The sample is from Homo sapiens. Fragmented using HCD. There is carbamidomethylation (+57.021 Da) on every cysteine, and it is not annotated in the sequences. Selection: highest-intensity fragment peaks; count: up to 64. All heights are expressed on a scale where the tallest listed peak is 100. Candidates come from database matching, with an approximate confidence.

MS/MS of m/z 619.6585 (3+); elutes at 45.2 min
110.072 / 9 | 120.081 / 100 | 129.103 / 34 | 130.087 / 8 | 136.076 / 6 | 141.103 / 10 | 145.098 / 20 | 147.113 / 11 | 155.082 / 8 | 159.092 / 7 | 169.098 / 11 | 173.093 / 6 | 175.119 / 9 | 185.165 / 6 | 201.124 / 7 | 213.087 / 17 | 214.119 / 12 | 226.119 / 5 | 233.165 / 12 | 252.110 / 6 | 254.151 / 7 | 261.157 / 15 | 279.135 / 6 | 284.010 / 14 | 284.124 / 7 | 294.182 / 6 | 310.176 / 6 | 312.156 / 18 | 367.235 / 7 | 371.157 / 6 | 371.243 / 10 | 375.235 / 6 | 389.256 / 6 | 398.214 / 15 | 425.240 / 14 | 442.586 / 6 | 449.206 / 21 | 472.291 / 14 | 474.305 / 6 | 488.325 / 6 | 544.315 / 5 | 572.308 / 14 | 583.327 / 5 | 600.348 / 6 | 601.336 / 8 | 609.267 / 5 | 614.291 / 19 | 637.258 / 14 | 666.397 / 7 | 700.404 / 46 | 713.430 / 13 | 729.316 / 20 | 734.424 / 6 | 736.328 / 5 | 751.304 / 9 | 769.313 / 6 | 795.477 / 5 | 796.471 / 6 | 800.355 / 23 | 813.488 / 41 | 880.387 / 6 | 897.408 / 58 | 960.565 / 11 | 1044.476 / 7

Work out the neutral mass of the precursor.
1855.954 Da, obtained as 3 × (m/z − 1.00728).

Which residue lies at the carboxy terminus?
Lysine, symbol K.

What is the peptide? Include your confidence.
#1 KLFPDVLFPADSEHNK (prob. 0.99)

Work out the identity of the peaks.
110.072,Imm-H
120.081,Imm-F
129.103,y1-H2O
130.087,y1-NH3
141.103,PA-CO internal
147.113,y1
169.098,PA internal
213.087,PD internal
252.110,HN internal
261.157,y2
284.124,PAD internal
312.156,PDV internal
371.157,PADS internal
371.243,b3-H2O
389.256,b3
398.214,y3
425.240,PDVL internal
449.206,y8^2+
572.308,PDVLF internal
583.327,b5-H2O
601.336,b5
614.291,y5
637.258,PADSEH internal
700.404,b6
729.316,y6
795.477,b7-H2O
800.355,y7
813.488,b7
880.387,y8-NH3
897.408,y8
960.565,b8
1044.476,y9

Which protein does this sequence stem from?
Mitogen-activated protein kinase 8 (MAPK8, P45983), residues 273 to 288.

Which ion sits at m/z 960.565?
The peak at m/z 960.565 comes from b8, that is, the first 8 residues (KLFPDVLF), charge 1+.

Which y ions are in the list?
y1, y2, y3, y5, y6, y7, y8 and y9.